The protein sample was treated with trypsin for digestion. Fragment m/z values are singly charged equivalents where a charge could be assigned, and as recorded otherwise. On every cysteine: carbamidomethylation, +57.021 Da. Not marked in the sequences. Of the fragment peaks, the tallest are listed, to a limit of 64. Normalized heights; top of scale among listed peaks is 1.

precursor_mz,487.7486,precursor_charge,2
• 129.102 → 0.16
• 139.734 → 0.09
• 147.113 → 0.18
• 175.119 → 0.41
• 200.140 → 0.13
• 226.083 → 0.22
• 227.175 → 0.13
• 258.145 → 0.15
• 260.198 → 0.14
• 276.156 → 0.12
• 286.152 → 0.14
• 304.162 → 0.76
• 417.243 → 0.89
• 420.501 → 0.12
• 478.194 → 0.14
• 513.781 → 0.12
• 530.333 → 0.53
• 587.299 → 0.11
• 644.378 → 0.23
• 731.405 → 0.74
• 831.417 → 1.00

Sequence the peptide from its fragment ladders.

In neutral form, the 2+ precursor at m/z 487.7486 has a mass of 973.483 Da.

Starting from water plus a proton (19.018), the y series reads from the C-terminus:
y1 175.119: +156.101 = R
y2 304.162: +129.043 = E
y3 417.243: +113.081 = L/I
y4 530.333: +113.090 = L/I
y5 644.378: +114.045 = N
y6 731.405: +87.027 = S
Mass difference, last y ion to MH+: 243.08 = a gap, perhaps D + Q, or E + N, or G + W

So far the sequence reads <gap 243.08>SNLLER, with masses in place of the unread parts. L = Leu or Ile.

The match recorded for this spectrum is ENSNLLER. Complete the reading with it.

The gap of 243.08 is EN, calculated 243.086.
The peptide's calculated mass is 973.483 Da.

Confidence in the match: confident, 99%
Fragment matches: y1 (175.12), b2-H2O (226.08), int. LL (227.18), y2-H2O (286.15), y2 (304.16), y3 (417.24), y4 (530.33), y5 (644.38), y6 (731.41)